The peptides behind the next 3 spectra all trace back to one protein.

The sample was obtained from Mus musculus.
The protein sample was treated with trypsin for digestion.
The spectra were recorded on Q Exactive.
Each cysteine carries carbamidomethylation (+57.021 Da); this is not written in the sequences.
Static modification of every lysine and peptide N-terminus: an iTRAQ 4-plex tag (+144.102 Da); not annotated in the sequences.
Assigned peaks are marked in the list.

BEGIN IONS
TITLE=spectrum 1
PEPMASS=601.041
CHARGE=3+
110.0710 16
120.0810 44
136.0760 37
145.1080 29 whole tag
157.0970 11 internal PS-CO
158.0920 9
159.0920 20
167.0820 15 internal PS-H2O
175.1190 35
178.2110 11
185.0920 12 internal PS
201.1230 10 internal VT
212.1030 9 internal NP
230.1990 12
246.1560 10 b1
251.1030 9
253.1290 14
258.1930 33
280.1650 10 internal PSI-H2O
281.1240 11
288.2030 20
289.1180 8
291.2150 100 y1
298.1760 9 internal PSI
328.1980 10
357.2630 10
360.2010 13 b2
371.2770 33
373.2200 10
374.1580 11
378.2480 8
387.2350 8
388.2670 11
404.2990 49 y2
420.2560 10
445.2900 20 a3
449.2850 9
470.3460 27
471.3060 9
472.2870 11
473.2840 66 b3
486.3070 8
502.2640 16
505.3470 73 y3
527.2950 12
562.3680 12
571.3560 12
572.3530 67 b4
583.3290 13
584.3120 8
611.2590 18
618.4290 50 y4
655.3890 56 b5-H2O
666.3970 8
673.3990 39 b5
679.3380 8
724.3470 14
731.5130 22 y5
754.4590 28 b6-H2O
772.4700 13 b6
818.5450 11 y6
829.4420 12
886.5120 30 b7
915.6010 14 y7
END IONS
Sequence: TNLVTVNPSIITLK
Confidence: secure, 99%

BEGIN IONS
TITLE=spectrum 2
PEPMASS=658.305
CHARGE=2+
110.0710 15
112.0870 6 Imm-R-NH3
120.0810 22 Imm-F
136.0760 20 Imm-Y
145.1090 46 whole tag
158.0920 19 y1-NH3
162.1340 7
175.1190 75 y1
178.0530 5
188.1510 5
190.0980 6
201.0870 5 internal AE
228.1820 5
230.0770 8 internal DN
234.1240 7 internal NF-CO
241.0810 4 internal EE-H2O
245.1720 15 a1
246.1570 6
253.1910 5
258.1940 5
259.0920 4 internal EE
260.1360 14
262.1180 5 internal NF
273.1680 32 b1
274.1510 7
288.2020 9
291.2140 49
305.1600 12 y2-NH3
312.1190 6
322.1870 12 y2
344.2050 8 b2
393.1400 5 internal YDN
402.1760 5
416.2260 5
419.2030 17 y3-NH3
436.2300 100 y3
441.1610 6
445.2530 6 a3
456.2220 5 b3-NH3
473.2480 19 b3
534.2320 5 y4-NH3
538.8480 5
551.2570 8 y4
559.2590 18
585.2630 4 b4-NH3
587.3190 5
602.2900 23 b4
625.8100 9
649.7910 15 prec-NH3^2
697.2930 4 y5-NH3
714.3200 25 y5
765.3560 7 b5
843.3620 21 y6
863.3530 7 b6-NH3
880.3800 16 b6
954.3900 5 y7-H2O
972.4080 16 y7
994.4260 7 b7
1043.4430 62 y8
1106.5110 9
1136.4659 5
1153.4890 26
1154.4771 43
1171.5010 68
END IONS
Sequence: QAEEYDNFR
Confidence: secure, 99%

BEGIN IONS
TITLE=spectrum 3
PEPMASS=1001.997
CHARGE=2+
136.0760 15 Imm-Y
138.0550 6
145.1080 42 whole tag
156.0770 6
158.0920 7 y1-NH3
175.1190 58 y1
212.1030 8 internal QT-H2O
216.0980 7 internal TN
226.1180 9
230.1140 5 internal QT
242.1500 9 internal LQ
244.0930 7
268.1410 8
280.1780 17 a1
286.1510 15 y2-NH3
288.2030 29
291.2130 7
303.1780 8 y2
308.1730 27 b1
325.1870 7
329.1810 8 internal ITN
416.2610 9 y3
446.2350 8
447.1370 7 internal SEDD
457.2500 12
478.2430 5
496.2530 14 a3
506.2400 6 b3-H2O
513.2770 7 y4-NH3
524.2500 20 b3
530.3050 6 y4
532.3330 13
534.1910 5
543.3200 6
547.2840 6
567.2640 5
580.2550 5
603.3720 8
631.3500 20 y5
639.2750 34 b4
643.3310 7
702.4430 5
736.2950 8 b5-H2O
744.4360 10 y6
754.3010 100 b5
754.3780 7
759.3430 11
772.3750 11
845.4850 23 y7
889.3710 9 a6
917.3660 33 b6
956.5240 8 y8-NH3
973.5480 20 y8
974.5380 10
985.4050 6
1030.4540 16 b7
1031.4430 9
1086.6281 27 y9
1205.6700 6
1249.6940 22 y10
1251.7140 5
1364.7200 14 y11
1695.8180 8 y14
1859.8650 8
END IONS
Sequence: YSEDDYLQTITNIQR
Confidence: secure, 99%

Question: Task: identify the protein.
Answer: Alpha-2,8-sialyltransferase 8F (St8sia6, Q8K4T1).

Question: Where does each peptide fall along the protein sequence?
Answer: YSEDDYLQTITNIQR (98-112), QAEEYDNFR (118-126), TNLVTVNPSIITLK (230-243).

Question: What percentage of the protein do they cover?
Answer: They account for 38 of the protein's 398 residues (10%).